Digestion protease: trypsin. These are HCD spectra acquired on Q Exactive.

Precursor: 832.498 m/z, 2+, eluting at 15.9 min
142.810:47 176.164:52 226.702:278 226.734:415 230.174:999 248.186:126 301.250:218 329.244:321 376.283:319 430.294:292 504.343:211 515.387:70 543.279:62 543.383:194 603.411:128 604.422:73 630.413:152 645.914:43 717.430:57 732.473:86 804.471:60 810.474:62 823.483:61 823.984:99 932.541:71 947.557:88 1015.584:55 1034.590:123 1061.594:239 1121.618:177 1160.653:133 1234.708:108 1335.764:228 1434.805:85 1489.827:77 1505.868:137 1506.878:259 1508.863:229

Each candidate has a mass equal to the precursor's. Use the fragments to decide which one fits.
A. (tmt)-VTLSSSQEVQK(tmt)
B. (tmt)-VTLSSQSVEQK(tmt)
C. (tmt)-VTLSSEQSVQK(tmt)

A, which is (tmt)-VTLSSSQEVQK(tmt). The counts of b and y ions that match are 17 for A, 15 for B and 15 for C.

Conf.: very high
Peak identities:
y1 376.283
y2 504.343
y3 603.411
y4 732.473
y6 947.557
y7 1034.590
y8 1121.618
y9 1234.708
y10 1335.764
b1 329.244
b2 430.294
b3 543.383
b4 630.413
b6 804.471
b7 932.541
b8 1061.594
b9 1160.653
a1 301.250
a3 515.387
parent-H2O++ 823.483
parent-NH3++ 823.984
whole tag 230.174
y3 isotope 604.422